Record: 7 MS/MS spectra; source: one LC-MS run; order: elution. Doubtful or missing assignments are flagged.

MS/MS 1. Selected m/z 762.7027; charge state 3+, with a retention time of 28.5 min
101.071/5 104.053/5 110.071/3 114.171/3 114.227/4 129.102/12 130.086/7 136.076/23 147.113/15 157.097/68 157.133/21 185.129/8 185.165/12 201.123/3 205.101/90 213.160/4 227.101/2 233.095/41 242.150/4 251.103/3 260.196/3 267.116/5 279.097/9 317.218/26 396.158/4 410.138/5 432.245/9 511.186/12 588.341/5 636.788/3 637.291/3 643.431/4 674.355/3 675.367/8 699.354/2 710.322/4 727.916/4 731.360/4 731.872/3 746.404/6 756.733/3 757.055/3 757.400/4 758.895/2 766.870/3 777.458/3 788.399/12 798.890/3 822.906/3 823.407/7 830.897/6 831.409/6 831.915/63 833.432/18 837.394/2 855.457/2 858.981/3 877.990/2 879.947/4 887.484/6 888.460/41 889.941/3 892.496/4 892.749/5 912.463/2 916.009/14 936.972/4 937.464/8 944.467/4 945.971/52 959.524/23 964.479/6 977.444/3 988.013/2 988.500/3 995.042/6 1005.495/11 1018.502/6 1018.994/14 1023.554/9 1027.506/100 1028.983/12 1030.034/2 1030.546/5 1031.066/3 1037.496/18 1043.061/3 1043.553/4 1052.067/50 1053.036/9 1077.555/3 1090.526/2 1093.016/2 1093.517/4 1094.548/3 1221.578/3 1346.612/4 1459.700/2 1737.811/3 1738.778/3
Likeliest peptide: TMYDISNNNRLMSASGVDGIK
ID confidence: 0.99
Modifications: none
Formula: C94H156N28O34S2
Share of listed intensity explained: 66%
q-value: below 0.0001
From protein: Peptidase S11 D-alanyl-D-alanine carboxypeptidase 1 (Amuc_1480, B2UL29)
Location: 213-233
Precursor neutral mass: 2285.086 Da
Stretches of unproven order: N9-R10, G16-V17
Peaks accounted for:
* 1027.506 = y(19)^2+
* 205.101 = a(2)
* 157.097 = int(GV)
* 831.915 = y(16)^2+
* 945.971 = y(18)^2+
* 233.095 = b(2)
* 888.460 = y(17)^2+
* 317.218 = y(3)
* 136.076 = Y immonium
* 833.432 = y(9)
* 147.113 = y(1)
* 1018.994 = y(19)-17^2+
* 788.399 = y(15)^2+
* 511.186 = b(4)
* 129.102 = y(1)-18
* 432.245 = y(4)
* 279.097 = int(YD)
* 937.464 = y(18)-17^2+
* 675.367 = y(7)
* 823.407 = y(16)-17^2+
* 130.086 = y(1)-17
* 964.479 = y(10)
* 1018.502 = y(19)-18^2+
* 746.404 = y(8)
* 410.138 = int(MYD)
* 104.053 = M immonium
* 588.341 = y(6)
* 879.947 = y(17)-17^2+
* 1093.517 = y(20)^2+ 13C
* 936.972 = y(18)-18^2+
* 396.158 = b(3)
* 201.123 = int(IS)
* 822.906 = y(16)-18^2+
* 674.355 = y(13)^2+
* 1077.555 = y(11)
* 251.103 = int(YD-28)
* 260.196 = y(2)
* 1093.016 = y(20)^2+

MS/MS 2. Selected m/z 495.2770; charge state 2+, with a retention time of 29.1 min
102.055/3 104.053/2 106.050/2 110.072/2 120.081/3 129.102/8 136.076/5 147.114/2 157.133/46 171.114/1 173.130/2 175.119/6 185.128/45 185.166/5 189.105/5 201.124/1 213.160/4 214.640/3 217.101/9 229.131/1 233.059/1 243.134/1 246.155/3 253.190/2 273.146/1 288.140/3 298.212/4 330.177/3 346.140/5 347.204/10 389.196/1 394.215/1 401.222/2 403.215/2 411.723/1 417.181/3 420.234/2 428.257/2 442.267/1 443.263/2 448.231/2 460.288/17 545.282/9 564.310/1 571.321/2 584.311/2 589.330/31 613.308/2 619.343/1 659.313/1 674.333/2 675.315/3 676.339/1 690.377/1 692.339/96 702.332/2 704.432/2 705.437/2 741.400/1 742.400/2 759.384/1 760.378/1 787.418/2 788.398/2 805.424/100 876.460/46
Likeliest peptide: LALCELTAR
ID confidence: 0.99
Modifications: none
Formula: C42H76N12O13S
Share of listed intensity explained: 84%
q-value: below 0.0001
From protein: Arginine--tRNA ligase (argS, B2UPU8)
Location: 560-568
Precursor neutral mass: 988.539 Da
Stretches of unproven order: none
Peaks accounted for:
* 805.424 = y(7)
* 692.339 = y(6)
* 876.460 = y(8)
* 157.133 = a(2)
* 185.128 = b(2)
* 589.330 = y(5)
* 460.288 = y(4)
* 347.204 = y(3)
* 217.101 = int(LC)
* 175.119 = y(1)
* 189.105 = int(LC-28)
* 298.212 = b(3)
* 288.140 = int(ALC)
* 246.155 = y(2)
* 417.181 = int(ALCE)
* 675.315 = y(6)-17
* 102.055 = E immonium
* 330.177 = y(3)-17
* 674.333 = y(6)-18
* 403.215 = y(7)^2+
* 787.418 = y(7)-18
* 788.398 = y(7)-17
* 571.321 = y(5)-18
* 401.222 = b(4)
* 443.263 = y(4)-17
* 233.059 = int(CE)
* 243.134 = int(EL)
* 229.131 = y(2)-17

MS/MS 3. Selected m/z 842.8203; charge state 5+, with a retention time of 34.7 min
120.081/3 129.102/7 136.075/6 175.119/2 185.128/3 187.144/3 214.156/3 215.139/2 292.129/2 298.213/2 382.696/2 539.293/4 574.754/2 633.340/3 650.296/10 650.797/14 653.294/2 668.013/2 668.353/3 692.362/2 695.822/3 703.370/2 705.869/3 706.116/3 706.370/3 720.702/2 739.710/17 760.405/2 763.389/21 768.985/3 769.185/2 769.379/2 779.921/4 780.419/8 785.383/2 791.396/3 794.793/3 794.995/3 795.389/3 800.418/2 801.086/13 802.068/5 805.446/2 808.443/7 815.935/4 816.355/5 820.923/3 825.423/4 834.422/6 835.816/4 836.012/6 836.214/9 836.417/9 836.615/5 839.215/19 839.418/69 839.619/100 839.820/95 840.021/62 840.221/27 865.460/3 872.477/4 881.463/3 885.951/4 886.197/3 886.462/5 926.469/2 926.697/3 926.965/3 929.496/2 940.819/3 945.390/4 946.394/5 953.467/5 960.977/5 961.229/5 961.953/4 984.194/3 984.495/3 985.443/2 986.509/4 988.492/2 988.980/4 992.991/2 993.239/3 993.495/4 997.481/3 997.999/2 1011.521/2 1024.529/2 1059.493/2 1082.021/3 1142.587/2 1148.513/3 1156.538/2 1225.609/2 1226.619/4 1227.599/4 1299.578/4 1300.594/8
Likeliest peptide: QIEHYNEAYLEYQKIAGSAGSQNPIAVSLRDRMNSTR
ID confidence: 0.90
Modifications: none
Formula: C180H285N55O60S
Share of listed intensity explained: 64%
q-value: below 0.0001
From protein: non-specific protein-tyrosine kinase (Amuc_2078, B2UPB6)
Location: 370-406
Precursor neutral mass: 4209.065 Da
Stretches of unproven order: Q1-N6, E7-A8, L10-E11, Q13-K14, S18-A19, G20-S21, P24-I25, A26-D31, R32-T36
Peaks accounted for:
* 839.619 = prec-17^5+ 13C
* 839.820 = prec-17^5+ 13C2
* 839.418 = prec-17^5+
* 840.021 = prec-17^5+ 13C3
* 763.389 = y(22)^3+
* 839.215 = prec-18^5+
* 739.710 = y(21)^3+
* 801.086 = y(23)^3+
* 808.443 = y(14)^2+
* 136.075 = Y immonium
* 953.467 = b(15)-17^2+
* 886.462 = y(25)^3+
* 961.953 = b(15)^2+
* 988.980 = b(16)-17^2+
* 539.293 = y(14)^3+
* 993.495 = y(18)-17^2+ 13C
* 668.353 = y(18)^3+ 13C
* 997.481 = b(16)^2+
* 940.819 = y(26)^3+
* 865.460 = y(15)^2+
* 695.822 = b(11)^2+
* 1148.513 = b(9)
* 214.156 = a(2)
* 720.702 = y(20)^3+
* 382.696 = y(6)^2+
* 175.119 = y(1)
* 668.013 = y(18)^3+
* 929.496 = y(16)^2+
* 574.754 = b(9)^2+
* 985.443 = b(8)
* 988.492 = b(16)-18^2+
* 653.294 = b(5)-18
* 1142.587 = y(31)^3+
* 703.370 = y(12)^2+
* 992.991 = y(18)-17^2+
Likely co-fragmented peptide: ITADKYLFGSEPGSLEYEDSFR, charge 3, m/z 842.07; its peaks: b(2) 215.139, b(6) 692.362, b(7) 805.446, y(6) 816.355, y(7) 945.390, b(11) 1225.609, y(11) 1299.578

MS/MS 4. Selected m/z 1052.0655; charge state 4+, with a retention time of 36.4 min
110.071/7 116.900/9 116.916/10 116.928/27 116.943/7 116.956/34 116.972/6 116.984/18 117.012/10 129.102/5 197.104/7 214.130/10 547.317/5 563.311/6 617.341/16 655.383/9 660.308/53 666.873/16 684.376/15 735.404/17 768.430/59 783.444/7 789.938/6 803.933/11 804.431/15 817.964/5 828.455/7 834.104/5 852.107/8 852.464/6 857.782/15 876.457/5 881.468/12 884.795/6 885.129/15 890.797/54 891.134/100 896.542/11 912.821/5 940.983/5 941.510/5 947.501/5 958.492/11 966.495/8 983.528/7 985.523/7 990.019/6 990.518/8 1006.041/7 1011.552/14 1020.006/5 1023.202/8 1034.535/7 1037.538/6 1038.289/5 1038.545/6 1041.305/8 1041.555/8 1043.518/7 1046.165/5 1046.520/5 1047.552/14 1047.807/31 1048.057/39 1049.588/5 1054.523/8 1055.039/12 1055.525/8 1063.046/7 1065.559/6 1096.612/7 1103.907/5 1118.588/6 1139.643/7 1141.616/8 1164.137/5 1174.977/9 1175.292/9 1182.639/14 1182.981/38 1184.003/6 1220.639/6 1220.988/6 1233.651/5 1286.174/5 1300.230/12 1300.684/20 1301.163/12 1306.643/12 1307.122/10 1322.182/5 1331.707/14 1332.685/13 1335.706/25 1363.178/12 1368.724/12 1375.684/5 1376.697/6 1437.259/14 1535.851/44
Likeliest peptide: GRPSFDPLIIHVHHGSEVEKYTAVPEGLKDLVHTLASR
ID confidence: 0.99
Modifications: none
Formula: C189H298N54O55
Share of listed intensity explained: 63%
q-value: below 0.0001
From protein: Threonylcarbamoyl-AMP synthase (Amuc_0269, B2UMG3)
Location: 59-96
Precursor neutral mass: 4204.233 Da
Stretches of unproven order: G1-R2, P3-F5, P7-I9, G15-V18, Y21-T22, P25-E26, G27-L28, T34-R38
Peaks accounted for:
* 891.134 = b(24)^3+ 13C
* 768.430 = y(14)^2+
* 890.797 = b(24)^3+
* 660.308 = b(6)
* 1535.851 = y(14)
* 1048.057 = prec-17^4+ 13C
* 1182.981 = y(32)^3+ 13C
* 1047.807 = prec-17^4+
* 1335.706 = b(24)^2+
* 735.404 = b(13)^2+
* 666.873 = b(12)^2+
* 617.341 = b(11)^2+
* 684.376 = y(6)
* 857.782 = b(23)^3+
* 804.431 = b(14)^2+ 13C
* 1047.552 = prec-18^4+
* 1182.639 = y(32)^3+
* 1011.552 = y(9)
* 1437.259 = y(26)^2+
* 1368.724 = y(25)^2+
* 803.933 = b(14)^2+
* 958.492 = y(26)^3+
* 896.542 = y(8)
* 214.130 = b(2)
* 655.383 = y(12)^2+
* 1054.523 = b(19)^2+
* 1141.616 = b(31)^3+
* 990.518 = b(18)^2+ 13C
* 966.495 = b(9)-17
* 983.528 = b(9)
* 1096.612 = b(10)
* 110.071 = H immonium
* 1139.643 = y(10)
* 985.523 = y(18)^2+
* 783.444 = y(7)
* 197.104 = b(2)-17
* 1065.559 = b(29)^3+
* 1118.588 = b(20)^2+
* 1220.988 = y(33)^3+
* 990.019 = b(18)^2+
* 547.317 = y(5)
* 817.964 = y(15)^2+
* 834.104 = b(22)^3+
* 1286.174 = b(23)^2+
* 1049.588 = y(19)^2+
* 912.821 = y(25)^3+
* 1233.651 = b(11)
* 1375.684 = b(25)-17^2+
* 1103.907 = b(30)^3+

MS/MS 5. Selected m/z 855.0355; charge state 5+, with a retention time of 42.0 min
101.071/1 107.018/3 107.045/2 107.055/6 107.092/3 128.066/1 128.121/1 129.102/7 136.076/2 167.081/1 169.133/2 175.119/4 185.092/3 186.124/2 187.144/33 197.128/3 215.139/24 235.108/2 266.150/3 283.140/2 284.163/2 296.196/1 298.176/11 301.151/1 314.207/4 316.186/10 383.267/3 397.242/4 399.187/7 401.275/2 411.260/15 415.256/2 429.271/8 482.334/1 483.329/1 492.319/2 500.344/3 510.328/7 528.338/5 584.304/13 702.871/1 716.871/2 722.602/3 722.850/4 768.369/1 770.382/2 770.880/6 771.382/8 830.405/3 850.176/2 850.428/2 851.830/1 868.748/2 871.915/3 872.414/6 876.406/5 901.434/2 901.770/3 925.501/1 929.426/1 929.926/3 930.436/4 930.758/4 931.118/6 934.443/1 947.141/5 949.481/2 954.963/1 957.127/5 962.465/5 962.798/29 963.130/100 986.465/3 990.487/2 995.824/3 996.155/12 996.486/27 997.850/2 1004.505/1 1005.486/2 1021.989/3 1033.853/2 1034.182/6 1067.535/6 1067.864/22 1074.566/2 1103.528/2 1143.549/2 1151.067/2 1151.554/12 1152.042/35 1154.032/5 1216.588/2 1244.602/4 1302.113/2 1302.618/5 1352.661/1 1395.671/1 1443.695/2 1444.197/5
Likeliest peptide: YALEKTKDPTDGLPVFKMNLTDAFASWNLKPDESTTAR
ID confidence: 0.60
Precursor neutral mass: 4270.141 Da
Peaks accounted for:
* 996.486 = y(18)-18^2+
* 947.141 = y(25)^3+
* 1302.618 = b(12)-17
* 876.406 = y(8)
* 1244.602 = b(11)-18
* 175.119 = y(1)
* 716.871 = b(13)^2+
* 850.428 = b(23)^3+
* 1005.486 = y(18)^2+
* 136.076 = Y immonium
* 235.108 = b(2)
* 1004.505 = y(9)
* 954.963 = y(17)^2+

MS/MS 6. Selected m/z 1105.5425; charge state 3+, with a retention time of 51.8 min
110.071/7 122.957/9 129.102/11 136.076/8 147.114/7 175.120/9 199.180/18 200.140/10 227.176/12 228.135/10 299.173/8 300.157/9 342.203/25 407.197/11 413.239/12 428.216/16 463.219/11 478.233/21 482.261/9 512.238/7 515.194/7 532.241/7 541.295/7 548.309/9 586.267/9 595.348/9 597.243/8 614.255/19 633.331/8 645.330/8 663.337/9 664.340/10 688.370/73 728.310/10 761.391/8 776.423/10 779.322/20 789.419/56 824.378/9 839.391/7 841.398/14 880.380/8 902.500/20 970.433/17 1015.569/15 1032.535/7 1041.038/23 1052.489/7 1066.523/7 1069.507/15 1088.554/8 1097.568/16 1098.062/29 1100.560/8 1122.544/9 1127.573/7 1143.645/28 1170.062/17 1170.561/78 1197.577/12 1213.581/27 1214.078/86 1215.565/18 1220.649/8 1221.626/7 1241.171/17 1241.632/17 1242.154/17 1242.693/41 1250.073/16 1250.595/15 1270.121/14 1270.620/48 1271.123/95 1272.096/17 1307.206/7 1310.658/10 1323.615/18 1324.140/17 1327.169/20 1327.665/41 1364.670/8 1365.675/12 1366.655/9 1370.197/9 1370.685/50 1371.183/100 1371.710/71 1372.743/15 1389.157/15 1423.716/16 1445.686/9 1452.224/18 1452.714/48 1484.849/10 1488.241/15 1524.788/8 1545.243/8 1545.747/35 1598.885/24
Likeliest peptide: LLDAYSLLSPYSQRLDDMEETLQNAATTR
ID confidence: 0.90
Modifications: none
Formula: C142H228N38O51S
Share of listed intensity explained: 15%
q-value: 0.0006
From protein: Exodeoxyribonuclease 7 large subunit (xseA, B2UMI1)
Location: 313-341
Precursor neutral mass: 3313.606 Da
Stretches of unproven order: Y5-S6, P10-D17, M18-E20, T21-L22, N24-T28
Peaks accounted for:
* 1170.561 = b(20)^2+
* 1213.581 = y(21)^2+
* 342.203 = b(3)
* 199.180 = a(2)
* 1170.062 = y(20)^2+
* 1270.121 = y(22)^2+
* 227.176 = b(2)
* 1365.675 = y(12) 13C
* 413.239 = b(4)
* 776.423 = b(7)
* 663.337 = b(6)
* 175.120 = y(1)
* 1364.670 = y(12)
* 761.391 = y(7)
* 633.331 = y(6)
* 136.076 = Y immonium
* 645.330 = b(6)-18

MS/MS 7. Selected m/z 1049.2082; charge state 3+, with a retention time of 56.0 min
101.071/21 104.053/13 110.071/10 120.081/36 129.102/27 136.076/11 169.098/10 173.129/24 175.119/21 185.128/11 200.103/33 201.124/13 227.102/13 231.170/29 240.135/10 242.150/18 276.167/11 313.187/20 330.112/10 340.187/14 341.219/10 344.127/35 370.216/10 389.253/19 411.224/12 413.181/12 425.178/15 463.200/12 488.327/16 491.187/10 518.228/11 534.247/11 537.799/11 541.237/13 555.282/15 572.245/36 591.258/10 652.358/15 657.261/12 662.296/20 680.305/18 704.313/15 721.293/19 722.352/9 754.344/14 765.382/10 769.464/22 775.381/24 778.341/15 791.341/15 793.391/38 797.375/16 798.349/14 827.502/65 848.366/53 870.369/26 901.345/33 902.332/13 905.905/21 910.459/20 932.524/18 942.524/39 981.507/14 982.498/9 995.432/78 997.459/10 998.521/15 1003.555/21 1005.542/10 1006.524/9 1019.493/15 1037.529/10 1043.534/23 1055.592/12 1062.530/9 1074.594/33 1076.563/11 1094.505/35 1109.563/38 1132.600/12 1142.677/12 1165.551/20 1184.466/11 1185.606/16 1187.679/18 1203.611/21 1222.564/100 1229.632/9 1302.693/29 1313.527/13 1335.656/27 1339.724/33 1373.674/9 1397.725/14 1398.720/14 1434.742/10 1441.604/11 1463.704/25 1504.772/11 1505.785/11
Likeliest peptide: LAAGCYTLPEIAPMDFLPGDREELIAQLV
ID confidence: 0.90
Modifications: none
Formula: C142H225N33O43S2
Share of listed intensity explained: 19%
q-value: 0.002
From protein: Meso-diaminopimelate D-dehydrogenase (Amuc_0581, B2UPE1)
Location: 265-293
Precursor neutral mass: 3144.603 Da
Stretches of unproven order: L1-A2, A3-G4, C5-T7, P9-E10, I11-A12, P13-L17, P18-Q27, L28-V29
Peaks accounted for:
* 793.391 = b(8)
* 120.081 = F immonium
* 1339.724 = y(12)
* 231.170 = y(2)
* 775.381 = b(8)-18
* 1043.534 = prec-17^3+
* 1203.611 = b(12)
* 101.071 = Q immonium
* 662.296 = b(7)-18
* 313.187 = b(4)
* 680.305 = b(7)
* 1185.606 = b(12)-18
* 1019.493 = b(10)
* 998.521 = y(18)-18^2+
* 104.053 = M immonium
* 136.076 = Y immonium
* 185.128 = b(2)
* 341.219 = y(3)-18

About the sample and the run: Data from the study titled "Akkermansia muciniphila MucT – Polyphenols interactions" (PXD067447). The sample material stems from Akkermansia muciniphila ATCC BAA-835. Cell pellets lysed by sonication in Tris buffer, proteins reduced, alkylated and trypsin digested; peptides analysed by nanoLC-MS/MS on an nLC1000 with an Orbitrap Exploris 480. Sample details: strain: MucT (ATCC BAA-835); material: cells; medium: basal medium; treatment: vehicle control; time: 12 h. The proteins had been digested by trypsin. For these measurements the instrument was Orbitrap Exploris 480 and fragmentation was done by HCD.